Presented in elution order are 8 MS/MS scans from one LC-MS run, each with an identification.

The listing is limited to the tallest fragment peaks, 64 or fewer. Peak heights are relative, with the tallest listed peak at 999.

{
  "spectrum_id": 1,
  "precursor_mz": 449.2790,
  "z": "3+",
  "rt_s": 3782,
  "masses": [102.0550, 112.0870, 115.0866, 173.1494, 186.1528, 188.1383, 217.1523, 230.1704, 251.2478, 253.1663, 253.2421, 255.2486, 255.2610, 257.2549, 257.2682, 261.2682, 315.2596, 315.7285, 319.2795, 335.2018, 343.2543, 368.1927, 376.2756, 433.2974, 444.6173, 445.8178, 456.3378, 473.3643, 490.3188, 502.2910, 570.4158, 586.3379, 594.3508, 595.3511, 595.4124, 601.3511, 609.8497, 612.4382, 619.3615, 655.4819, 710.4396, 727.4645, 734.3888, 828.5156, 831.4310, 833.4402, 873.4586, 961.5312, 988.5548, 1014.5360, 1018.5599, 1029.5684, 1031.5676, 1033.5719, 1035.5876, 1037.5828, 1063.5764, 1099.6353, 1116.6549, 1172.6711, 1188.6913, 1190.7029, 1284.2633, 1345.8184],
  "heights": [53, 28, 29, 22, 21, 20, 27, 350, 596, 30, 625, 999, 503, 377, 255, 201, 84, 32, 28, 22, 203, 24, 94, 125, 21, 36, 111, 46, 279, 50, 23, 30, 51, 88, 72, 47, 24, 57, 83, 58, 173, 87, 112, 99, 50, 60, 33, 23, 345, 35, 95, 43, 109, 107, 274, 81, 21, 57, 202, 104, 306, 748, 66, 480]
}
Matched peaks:
1345.8184: parent
230.1704: cleaved tag
490.3188: y3
343.2543: b1
710.4396: b4-NH3
433.2974: y2
734.3888: y5
456.3378: b2
376.2756: y1
727.4645: b4
315.2596: a1
619.3615: y4
595.4124: b3-NH3
612.4382: b3
102.0550: immonium E
502.2910: y7(2+)
601.3511: y4-H2O
873.4586: y6-NH3
112.0870: immonium R-NH3
217.1523: y2(2+)
Ranked matches: {"(tmt)-ILRDEGGK(tmt)": 0.99}
Molecular formula: C53[13C]8H106N14[15N]2O17

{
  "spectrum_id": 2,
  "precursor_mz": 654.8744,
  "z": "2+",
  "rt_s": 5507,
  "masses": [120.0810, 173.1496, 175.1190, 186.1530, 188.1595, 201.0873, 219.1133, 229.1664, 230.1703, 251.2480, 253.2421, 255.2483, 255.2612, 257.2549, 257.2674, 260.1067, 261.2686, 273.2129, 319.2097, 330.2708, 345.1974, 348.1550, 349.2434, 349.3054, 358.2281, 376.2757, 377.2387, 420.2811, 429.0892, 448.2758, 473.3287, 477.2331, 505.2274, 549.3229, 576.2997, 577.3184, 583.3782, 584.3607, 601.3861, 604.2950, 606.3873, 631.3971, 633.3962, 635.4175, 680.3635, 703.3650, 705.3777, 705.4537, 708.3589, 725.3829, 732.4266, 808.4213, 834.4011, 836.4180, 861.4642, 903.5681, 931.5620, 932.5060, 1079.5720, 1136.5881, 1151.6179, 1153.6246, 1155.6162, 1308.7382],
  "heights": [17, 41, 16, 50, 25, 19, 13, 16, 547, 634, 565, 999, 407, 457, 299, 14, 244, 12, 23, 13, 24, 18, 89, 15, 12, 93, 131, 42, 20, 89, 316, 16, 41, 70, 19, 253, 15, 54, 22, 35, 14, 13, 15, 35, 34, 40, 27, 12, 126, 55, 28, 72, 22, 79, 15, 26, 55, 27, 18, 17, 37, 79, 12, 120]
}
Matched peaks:
230.1703: cleaved tag
473.3287: y2
577.3184: b3
377.2387: b1
708.3589: b4
1308.7382: parent
376.2757: y1
349.2434: a1
448.2758: b2
836.4180: b5
808.4213: a5
549.3229: a3
584.3607: y3-NH3
420.2811: a2
680.3635: a4
732.4266: y4
932.5060: y6
601.3861: y3
120.0810: immonium F
583.3782: y3-H2O
861.4642: y5
Ranked matches: {"(tmt)-FAEMQPK(tmt)": 0.99}
Molecular formula: C54[13C]8H99N11[15N]2O15S
Source protein: Eukaryotic translation elongation factor 1 gamma (A0A3Q2GQB4)

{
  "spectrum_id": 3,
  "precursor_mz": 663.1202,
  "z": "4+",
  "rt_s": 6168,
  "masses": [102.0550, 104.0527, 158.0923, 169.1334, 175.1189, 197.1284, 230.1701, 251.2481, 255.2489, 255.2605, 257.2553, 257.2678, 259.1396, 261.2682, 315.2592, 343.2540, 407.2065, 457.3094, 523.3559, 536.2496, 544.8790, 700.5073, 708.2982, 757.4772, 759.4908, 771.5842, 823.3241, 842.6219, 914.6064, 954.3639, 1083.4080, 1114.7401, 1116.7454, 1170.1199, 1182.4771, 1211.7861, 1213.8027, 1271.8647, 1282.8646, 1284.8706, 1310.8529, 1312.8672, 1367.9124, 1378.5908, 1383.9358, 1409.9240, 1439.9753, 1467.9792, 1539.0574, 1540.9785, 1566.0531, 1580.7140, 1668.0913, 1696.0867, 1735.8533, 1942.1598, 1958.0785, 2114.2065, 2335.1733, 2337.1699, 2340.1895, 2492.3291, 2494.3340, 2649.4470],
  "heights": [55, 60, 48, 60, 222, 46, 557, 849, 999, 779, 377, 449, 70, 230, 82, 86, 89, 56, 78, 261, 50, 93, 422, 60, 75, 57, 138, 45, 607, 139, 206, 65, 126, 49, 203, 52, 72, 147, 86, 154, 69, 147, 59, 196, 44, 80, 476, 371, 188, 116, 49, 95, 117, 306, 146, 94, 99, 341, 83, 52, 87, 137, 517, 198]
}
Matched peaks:
914.6064: b4
230.1701: cleaved tag
708.2982: y6
1467.9792: b7
2114.2065: b13
1696.0867: b9
536.2496: y4
175.1189: y1
1083.4080: y9
1182.4771: y10
2649.4470: parent
1378.5908: y12
1271.8647: b5
1735.8533: y13
954.3639: y8
823.3241: y7
1668.0913: a9
1942.1598: b11
700.5073: b2
407.2065: y3
343.2540: b1
315.2592: a1
259.1396: y2-NH3
104.0527: immonium M
771.5842: a3
102.0550: immonium E
158.0923: y1-NH3
Ranked matches: {"(tmt)-IK(tmt)VDK(tmt)PVVEMDGDEMTR": 0.99}
Molecular formula: C106[13C]12H200N25[15N]3O35S2
Source protein: Isocitrate dehydrogenase [NADP] (A0A3Q2DA04)

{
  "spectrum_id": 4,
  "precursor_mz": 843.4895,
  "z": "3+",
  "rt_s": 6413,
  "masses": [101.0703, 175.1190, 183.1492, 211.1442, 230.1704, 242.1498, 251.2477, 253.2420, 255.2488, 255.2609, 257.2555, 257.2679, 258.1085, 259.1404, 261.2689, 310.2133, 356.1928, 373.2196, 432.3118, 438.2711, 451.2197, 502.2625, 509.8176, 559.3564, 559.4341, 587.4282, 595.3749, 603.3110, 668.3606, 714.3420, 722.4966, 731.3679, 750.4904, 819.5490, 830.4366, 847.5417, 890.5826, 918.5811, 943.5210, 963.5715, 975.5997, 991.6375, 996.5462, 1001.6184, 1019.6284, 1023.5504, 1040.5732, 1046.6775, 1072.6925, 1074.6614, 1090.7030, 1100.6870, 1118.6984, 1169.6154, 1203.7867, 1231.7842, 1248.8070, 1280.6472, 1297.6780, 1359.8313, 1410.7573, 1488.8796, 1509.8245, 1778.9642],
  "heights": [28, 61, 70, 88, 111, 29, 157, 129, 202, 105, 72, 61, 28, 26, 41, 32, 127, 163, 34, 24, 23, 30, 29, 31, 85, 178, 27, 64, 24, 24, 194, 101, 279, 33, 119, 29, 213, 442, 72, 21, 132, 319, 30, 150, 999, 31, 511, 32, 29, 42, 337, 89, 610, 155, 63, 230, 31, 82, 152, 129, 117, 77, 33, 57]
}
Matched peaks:
1019.6284: b5
1118.6984: b6
1040.5732: y9
918.5811: b4
1090.7030: a6
991.6375: a5
750.4904: b2
1231.7842: b7
890.5826: a4
722.4966: a2
587.4282: b1
373.2196: y3
1169.6154: y10
1297.6780: y11
1001.6184: b5-H2O
1359.8313: b8
356.1928: y3-NH3
830.4366: y7
1410.7573: y12
230.1704: cleaved tag
731.3679: y6
1100.6870: b6-H2O
211.1442: internal PL
559.4341: a1
1280.6472: y11-NH3
1488.8796: b9
943.5210: y8
183.1492: internal PL-CO
603.3110: y5
1203.7867: a7
175.1190: y1
1778.9642: y16
819.5490: a3
1509.8245: y13
310.2133: internal PLV
1023.5504: y9-NH3
502.2625: y4
847.5417: b3
242.1498: internal IQ
101.0703: immonium Q
258.1085: internal QE
259.1404: y2-NH3
668.3606: internal PLVQTE
438.2711: internal PLVQ
714.3420: y6-NH3
963.5715: b13(2+)
Ranked matches: {"(tmt)-K(tmt)YPATVIQEPLVQTEPTR": 0.99}
Molecular formula: C109[13C]8H192N26[15N]2O33

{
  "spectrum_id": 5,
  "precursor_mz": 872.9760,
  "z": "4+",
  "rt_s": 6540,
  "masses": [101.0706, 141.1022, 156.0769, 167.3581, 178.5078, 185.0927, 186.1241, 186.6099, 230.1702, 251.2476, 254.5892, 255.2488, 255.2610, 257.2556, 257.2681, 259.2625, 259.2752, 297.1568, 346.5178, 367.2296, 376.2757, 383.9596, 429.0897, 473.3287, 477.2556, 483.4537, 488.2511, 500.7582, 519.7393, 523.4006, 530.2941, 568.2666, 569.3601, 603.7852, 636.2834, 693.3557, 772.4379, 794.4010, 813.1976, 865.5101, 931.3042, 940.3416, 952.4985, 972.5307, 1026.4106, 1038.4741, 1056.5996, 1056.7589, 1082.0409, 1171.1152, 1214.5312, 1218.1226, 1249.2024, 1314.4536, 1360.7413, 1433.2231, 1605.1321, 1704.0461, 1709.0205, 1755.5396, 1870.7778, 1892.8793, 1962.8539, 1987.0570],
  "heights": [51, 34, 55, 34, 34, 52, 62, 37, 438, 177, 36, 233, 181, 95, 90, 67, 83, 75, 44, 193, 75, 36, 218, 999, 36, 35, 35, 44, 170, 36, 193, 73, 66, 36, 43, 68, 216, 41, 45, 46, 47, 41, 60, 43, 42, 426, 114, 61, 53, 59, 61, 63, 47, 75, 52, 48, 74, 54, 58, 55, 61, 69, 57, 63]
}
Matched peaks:
473.3287: y2
230.1702: cleaved tag
1038.4741: b6
772.4379: y5
367.2296: b1
530.2941: b2
519.7393: b6(2+)
297.1568: internal PAQ
376.2757: y1
568.2666: b7(2+)
693.3557: b3
569.3601: internal PNK(tmt)
1082.0409: b14(2+)
101.0706: immonium Q
865.5101: internal PAQPNK(tmt)
794.4010: b4
603.7852: b8(2+)
488.2511: internal PYVQ
Ranked matches: {"(tmt)-HYYTEDPAQPNK(tmt)PYVQIITPSDPK(tmt)": 0.90}
Molecular formula: C152[13C]12H249N34[15N]3O46
Source protein: Kynureninase (KYNU, A0A3Q2EKS6)

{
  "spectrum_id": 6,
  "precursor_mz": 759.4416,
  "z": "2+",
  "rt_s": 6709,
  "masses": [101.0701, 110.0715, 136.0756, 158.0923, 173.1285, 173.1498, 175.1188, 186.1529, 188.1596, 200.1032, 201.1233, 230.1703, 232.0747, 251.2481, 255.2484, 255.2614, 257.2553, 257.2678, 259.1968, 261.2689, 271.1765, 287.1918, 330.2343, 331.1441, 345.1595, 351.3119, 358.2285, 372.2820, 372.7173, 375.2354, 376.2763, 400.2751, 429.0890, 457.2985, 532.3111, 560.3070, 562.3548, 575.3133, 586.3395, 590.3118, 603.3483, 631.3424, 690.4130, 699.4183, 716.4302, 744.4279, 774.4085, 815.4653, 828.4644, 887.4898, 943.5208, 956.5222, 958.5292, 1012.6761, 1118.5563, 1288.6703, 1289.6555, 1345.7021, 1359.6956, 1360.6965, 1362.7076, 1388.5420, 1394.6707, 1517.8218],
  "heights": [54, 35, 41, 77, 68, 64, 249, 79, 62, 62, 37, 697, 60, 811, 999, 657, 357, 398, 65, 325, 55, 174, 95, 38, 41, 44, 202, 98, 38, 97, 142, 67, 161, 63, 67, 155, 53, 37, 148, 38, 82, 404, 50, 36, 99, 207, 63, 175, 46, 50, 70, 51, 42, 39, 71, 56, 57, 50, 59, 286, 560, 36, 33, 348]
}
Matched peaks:
230.1703: cleaved tag
358.2285: b1
586.3395: b3
376.2763: y1
330.2343: a1
457.2985: b2
101.0701: immonium Q
562.3548: y2
956.5222: b6
690.4130: y3
828.4644: b5
699.4183: b4
Ranked matches: {"(tmt)-QVELEQWK(tmt)": 0.90}
Molecular formula: C64[13C]8H114N14[15N]2O19
Source protein: Cytochrome c oxidase assembly factor 3 (A0A3Q2DWK2)
Apparently also in the isolation window: (tmt)-GLC(cam)AIAQAESLR/2 at m/z 759.42, with y1 175.1188, y3 375.2354, b2 400.2751, b3 560.3070, y5 575.3133, b4 631.3424, b5 744.4279, y7 774.4085, b6 815.4653, y8 887.4898, b7 943.5208, y9 958.5292, y10 1118.5563

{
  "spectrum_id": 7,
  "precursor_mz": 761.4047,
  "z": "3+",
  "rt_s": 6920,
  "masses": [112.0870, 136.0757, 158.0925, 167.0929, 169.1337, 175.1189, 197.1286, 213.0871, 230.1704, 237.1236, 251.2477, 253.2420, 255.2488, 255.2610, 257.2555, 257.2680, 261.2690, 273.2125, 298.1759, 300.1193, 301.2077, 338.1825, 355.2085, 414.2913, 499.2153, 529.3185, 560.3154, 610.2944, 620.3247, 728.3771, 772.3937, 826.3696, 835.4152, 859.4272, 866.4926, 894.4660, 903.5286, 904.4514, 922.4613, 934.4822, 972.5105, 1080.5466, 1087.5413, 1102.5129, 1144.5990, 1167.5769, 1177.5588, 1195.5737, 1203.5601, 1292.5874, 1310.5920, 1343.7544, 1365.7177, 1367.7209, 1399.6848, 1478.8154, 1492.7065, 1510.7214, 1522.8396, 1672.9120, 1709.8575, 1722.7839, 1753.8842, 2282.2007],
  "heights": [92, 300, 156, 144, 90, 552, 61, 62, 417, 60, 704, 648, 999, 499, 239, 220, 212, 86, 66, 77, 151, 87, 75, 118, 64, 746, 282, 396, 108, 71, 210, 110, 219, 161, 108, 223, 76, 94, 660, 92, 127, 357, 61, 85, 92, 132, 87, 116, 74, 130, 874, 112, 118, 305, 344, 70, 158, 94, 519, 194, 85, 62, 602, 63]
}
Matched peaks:
529.3185: b3
1753.8842: y15
175.1189: y1
230.1704: cleaved tag
610.2944: y5
1399.6848: y12
136.0757: immonium Y
1672.9120: b13
158.0925: y1-NH3
301.2077: b1
414.2913: b2
1343.7544: b10
826.3696: y7
866.4926: b6-NH3
112.0870: immonium R-NH3
273.2125: a1
1102.5129: y9
355.2085: internal PTR
1203.5601: y10
298.1759: internal PVT
2282.2007: parent
Ranked matches: {"(tmt)-ALDPTRPVTYITDSNYAR": 0.99}
Molecular formula: C98[13C]4H161N26[15N]O32
Source protein: Beta-glucuronidase (A0A3Q2D076)
Apparently also in the isolation window: (tmt)-GAFDTNVVTLTR/2 at m/z 761.93, with b4 620.3247, b6 835.4152, y8 903.5286, b7 934.4822

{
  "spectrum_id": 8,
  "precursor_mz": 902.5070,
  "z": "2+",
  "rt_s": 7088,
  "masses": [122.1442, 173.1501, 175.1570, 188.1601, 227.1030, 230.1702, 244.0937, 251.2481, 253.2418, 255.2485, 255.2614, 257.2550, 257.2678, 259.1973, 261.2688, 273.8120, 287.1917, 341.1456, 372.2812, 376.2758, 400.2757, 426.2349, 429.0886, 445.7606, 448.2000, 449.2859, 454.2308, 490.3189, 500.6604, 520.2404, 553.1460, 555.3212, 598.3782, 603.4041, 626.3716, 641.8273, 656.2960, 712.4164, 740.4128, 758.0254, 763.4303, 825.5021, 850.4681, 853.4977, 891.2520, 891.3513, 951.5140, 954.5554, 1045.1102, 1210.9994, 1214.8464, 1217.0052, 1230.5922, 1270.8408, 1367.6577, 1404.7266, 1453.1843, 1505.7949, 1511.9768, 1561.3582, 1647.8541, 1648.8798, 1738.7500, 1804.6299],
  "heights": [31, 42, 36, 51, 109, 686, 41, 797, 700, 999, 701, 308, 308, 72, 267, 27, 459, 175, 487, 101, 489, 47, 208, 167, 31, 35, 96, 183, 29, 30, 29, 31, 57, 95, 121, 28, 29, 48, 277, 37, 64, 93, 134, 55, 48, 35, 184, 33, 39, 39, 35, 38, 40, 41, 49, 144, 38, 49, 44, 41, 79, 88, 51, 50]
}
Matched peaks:
230.1702: cleaved tag
400.2757: b2
372.2812: a2
287.1917: b1
740.4128: b5
951.5140: y6
490.3189: y2
341.1456: internal PEN
1404.7266: y10
850.4681: y5
626.3716: b4
376.2758: y1
454.2308: internal LPEN
603.4041: y3
825.5021: a6
259.1973: a1
763.4303: y4
598.3782: a4
853.4977: b6
712.4164: a5
Ranked matches: {"(tmt)-GLPENITSC(cam)LNK(tmt)": 0.99}
Molecular formula: C72[13C]8H136N18[15N]2O24S

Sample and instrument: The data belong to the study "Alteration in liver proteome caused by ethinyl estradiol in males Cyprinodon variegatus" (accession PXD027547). This sample is of Cyprinodon variegatus origin. Experimental condition: run type: fraction series; material: liver; sex: male; TMT mix: 5 ethinyl estradiol 100 ng/L pools and 5 solvent control (DMSO) pools; time: 7 days exposure. The protein sample was treated with trypsin for digestion. The spectra were recorded on LTQ Orbitrap Elite.